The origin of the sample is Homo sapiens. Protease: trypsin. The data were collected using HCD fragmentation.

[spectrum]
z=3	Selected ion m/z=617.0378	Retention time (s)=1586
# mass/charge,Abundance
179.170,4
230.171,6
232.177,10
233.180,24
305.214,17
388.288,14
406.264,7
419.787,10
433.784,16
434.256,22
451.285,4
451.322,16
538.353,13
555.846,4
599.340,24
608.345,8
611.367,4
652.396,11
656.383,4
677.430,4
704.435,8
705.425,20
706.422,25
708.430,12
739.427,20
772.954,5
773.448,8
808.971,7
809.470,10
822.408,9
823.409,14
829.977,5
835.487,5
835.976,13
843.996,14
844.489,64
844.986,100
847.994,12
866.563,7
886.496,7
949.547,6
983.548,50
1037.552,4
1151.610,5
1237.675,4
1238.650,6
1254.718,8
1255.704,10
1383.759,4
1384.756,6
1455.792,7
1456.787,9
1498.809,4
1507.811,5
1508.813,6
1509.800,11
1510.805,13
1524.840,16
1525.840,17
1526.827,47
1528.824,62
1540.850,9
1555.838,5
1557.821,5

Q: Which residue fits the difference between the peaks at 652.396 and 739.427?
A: Spacing 87.031 -> serine (S), residue mass 87.032.

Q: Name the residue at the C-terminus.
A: That is lysine (K).

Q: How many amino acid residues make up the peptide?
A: 8 residues in total.

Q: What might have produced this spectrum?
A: [+304.2071]-EK[+304.2071]PFSNSK[+304.2071]
Posterior probability: 0.99

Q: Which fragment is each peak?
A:
| m/z | ion |
|---|---|
| 983.548 | y6+ |
| 434.256 | b1+ |
| 739.427 | y4+ |
| 305.214 | tag ion |
| 433.784 | b2++ |
| 451.322 | y1+ |
| 538.353 | y2+ |
| 708.430 | y7++ |
| 652.396 | y3+ |
| 866.563 | b2+ |
| 406.264 | a1+ |
| 886.496 | y5+ |
| 656.383 | b6++ |
| 555.846 | b4++ |
| 677.430 | internal K[+304.2071]PF |
| 611.367 | p-NH3+++ |

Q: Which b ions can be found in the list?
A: b1, b2, b4 and b6.

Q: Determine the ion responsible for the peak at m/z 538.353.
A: m/z 538.353 represents y2+, namely the last 2 residues (SK), charge 1+.

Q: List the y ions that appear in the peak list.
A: y1, y2, y3, y4, y5, y6 and y7.